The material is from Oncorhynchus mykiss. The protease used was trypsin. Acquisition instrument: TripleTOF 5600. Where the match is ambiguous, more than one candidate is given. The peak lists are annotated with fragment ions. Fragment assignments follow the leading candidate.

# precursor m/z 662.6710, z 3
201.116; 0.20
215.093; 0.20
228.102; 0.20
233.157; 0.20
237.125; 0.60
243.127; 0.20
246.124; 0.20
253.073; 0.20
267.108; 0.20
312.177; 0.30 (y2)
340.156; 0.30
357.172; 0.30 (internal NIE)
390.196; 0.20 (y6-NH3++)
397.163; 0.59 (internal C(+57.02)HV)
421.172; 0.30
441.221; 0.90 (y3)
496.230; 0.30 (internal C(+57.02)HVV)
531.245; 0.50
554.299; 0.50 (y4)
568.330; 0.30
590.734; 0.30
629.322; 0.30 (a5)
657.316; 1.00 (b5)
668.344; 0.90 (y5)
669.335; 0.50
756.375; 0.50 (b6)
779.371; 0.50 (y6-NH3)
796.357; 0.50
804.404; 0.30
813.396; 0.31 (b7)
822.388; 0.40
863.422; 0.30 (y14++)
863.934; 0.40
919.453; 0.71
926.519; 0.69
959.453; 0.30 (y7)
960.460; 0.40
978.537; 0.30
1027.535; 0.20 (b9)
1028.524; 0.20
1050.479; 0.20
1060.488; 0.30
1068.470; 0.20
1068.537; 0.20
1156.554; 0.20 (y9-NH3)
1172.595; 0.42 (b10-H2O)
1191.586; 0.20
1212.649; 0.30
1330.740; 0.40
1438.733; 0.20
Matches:
  FIC(+57.02)HVVGITYQNIEHR 99%
Mods: carbamidomethylation on C3; Calculated monoisotopic mass: 1984.9942 Da; Share of listed intensity explained: 44%; Bond coverage: 9 of 15; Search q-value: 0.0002; Precursor neutral mass: 1984.991 Da; Order not fixed by the main ion series: F1-I2, C3-V5, I8-T9, Y10-Q11, H15-R16